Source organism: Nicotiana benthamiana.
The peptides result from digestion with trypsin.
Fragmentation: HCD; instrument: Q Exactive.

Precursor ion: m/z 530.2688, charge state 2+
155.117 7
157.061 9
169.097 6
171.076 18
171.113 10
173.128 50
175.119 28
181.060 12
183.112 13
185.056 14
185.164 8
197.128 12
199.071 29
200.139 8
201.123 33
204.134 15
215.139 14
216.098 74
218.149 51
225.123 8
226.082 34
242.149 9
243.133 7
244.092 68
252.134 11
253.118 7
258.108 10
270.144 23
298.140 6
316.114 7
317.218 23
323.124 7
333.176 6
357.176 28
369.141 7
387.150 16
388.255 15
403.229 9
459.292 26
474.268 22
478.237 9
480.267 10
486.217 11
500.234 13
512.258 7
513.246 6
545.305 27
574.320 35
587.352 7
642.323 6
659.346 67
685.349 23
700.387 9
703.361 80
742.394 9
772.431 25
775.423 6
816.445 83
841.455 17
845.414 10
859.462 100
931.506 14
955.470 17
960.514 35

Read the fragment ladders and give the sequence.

Precursor m/z = 530.2688, charge = 2+, neutral mass = 1058.523 Da.

Start at 19.018 (water plus a proton) and follow the y series from the C-terminus:
y2 218.149: +199.131 = a gap that fits A + K (order open)
y3 317.218: +99.069 = V
y4 388.255: +71.037 = A
y5 459.292: +71.037 = A
y6 574.320: +115.028 = D
y7 703.361: +129.041 = E
y8 816.445: +113.084 = L/I
Subtract the last y ion from the whole peptide (MH+): 243.09 = a gap that fits D + Q, or E + N, or G + W (order open)

b series, N-terminal end first, starting from the mass of a proton (1.007):
b2 244.092: +243.085 = a gap that fits D + Q, or E + N, or G + W (order open)
b3 357.176: +113.084 = L/I
b4 486.217: +129.041 = E

Together the steps give {243.085}LEDAAV{199.131}, with each open stretch written as its mass. Leu and Ile weigh the same, so both are written L.

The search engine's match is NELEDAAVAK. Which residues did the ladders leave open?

- NE: calculated 243.086, observed 243.085
- AK: calculated 199.132, observed 199.131
Calculated mass 1058.524 Da; observed 1058.523 Da.

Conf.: secure, 99%
Peak annotations:
* 171.11 = int. AV
* 200.14 = y(2)-H2O
* 201.12 = y(2)-NH3
* 215.14 = int. EL-CO
* 216.10 = a(2)
* 218.15 = y(2)
* 225.12 = int. EL-H2O
* 226.08 = b(2)-H2O
* 242.15 = int. AAV
* 243.13 = int. EL
* 244.09 = b(2)
* 258.11 = int. DAA
* 316.11 = int. EDA
* 317.22 = y(3)
* 357.18 = b(3)
* 387.15 = int. EDAA
* 388.26 = y(4)
* 459.29 = y(5)
* 486.22 = b(4)
* 574.32 = y(6)
* 685.35 = y(7)-H2O
* 703.36 = y(7)
* 816.45 = y(8)